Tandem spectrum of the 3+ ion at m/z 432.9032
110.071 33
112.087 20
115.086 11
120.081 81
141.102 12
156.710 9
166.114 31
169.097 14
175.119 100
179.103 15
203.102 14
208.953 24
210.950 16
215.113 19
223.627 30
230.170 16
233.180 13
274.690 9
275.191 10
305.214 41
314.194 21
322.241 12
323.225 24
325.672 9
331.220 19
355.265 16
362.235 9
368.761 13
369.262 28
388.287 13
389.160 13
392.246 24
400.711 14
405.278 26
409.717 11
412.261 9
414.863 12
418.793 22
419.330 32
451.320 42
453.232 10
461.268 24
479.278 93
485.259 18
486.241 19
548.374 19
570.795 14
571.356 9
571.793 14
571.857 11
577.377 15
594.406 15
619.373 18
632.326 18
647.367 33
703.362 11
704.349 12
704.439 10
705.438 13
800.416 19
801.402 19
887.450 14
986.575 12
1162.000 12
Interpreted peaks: [(175.119, "y1+"), (331.220, "y2+"), (166.114, "y2++"), (223.627, "y3++"), (325.672, "y5++"), (409.717, "y7++"), (453.232, "y8++"), (392.246, "b1+"), (479.278, "b2+"), (647.367, "b4+"), (314.194, "y2-NH3+"), (215.113, "y3-NH3++"), (485.259, "y4-H2O+"), (486.241, "y4-NH3+"), (632.326, "y5-H2O+"), (703.362, "y6-H2O+"), (704.349, "y6-NH3+"), (800.416, "y7-H2O+"), (801.402, "y7-NH3+"), (400.711, "y7-H2O++"), (887.450, "y8-H2O+"), (461.268, "b2-H2O+"), (619.373, "a4+"), (141.102, "PA-CO internal"), (169.097, "PA internal"), (112.087, "immonium R-NH3"), (120.081, "immonium F"), (305.214, "intact tag")]
Best hit: [+304.2071]-SSPAFGDRR
Reliability: secure, 99%
Mods: a TMTpro tag on the N-terminus | Formula: C49[13C]7H90N16[15N]2O17 | Calculated mass: 1295.6907 Da | Intensity explained: 56% | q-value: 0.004 | Protein match: Delta-aminolevulinic acid dehydratase (ALAD, P13716) | Species: Homo sapiens | Observed mass: 1295.688 Da

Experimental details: The analysed material came from Homo sapiens. Proteins were digested with trypsin. Mass spectrometer: Orbitrap Exploris 480. Fragmentation method: HCD.